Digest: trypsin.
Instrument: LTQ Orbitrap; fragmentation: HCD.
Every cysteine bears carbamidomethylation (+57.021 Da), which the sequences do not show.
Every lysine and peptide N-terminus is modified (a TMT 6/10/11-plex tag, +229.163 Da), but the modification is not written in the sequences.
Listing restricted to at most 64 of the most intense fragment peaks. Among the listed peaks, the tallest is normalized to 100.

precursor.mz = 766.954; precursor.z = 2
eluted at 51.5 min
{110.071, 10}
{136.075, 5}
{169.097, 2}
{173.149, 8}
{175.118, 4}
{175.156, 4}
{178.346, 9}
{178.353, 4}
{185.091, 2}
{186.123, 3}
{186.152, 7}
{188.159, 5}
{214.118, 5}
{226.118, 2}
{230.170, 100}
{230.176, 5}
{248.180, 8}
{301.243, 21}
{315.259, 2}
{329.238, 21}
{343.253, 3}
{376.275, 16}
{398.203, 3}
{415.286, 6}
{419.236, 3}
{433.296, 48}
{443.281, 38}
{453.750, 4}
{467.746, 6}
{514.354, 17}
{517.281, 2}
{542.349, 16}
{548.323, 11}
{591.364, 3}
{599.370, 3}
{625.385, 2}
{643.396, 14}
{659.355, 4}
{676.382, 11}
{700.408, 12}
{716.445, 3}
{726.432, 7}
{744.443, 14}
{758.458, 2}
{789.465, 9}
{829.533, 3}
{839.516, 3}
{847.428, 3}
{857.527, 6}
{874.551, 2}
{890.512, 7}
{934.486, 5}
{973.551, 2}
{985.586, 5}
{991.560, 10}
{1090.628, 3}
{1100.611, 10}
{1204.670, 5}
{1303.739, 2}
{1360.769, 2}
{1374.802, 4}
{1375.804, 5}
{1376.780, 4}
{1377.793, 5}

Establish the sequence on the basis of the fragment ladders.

Precursor neutral mass is 1531.893 Da (m/z 766.954, charge state 2+).

y-ion series, C-terminus onward, starting at 19.018 (water plus a proton):
y1 376.275: +357.257 = K(+229.16)
y2 433.296: +57.021 = G
y3 548.323: +115.027 = D
y4 676.382: +128.059 = Q
y5 789.465: +113.083 = L/I
y6 890.512: +101.047 = T
y7 991.560: +101.048 = T
y8 1090.628: +99.068 = V
y9 1204.670: +114.042 = N
Intact peptide (MH+) less the final y ion: 328.23 = V with the terminal +229.16

The b-ion series, read from the N-terminus, with a start of 1.007 (one proton):
b1 329.238: +328.231 = V with the terminal +229.16
b2 443.281: +114.043 = N
b3 542.349: +99.068 = V
b4 643.396: +101.047 = T
b5 744.443: +101.047 = T
b6 857.527: +113.084 = L/I
b7 985.586: +128.059 = Q
b8 1100.611: +115.025 = D
From the end of the b ladder to the whole peptide (MH+, less water): 414.28 = a gap consistent with G + K(+229.16)

The matching peptide is VNVTTLQDGK; 1531.898 Da is its calculated mass. Note that the steps do not separate L from I.

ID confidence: near certain
Marked peaks: tag ion at 230.170; y(2) at 433.296; b(2) at 443.281; a(1) at 301.243; b(1) at 329.238; a(3) at 514.354; b(3) at 542.349; y(1) at 376.275; b(5) at 744.443; b(4) at 643.396; y(3) at 548.323; y(4) at 676.382; b(8) at 1100.611; y(7) at 991.560; y(5) at 789.465; y(6) at 890.512; b(5)-H2O at 726.432; b(6) at 857.527; a(2) at 415.286; y(9) at 1204.670; internal NV at 214.118; b(7) at 985.586; y(4)-NH3 at 659.355; internal NV-CO at 186.123; a(5) at 716.445; a(6) at 829.533; b(6)-H2O at 839.516; y(8) at 1090.628; b(4)-H2O at 625.385; y(7)-H2O at 973.551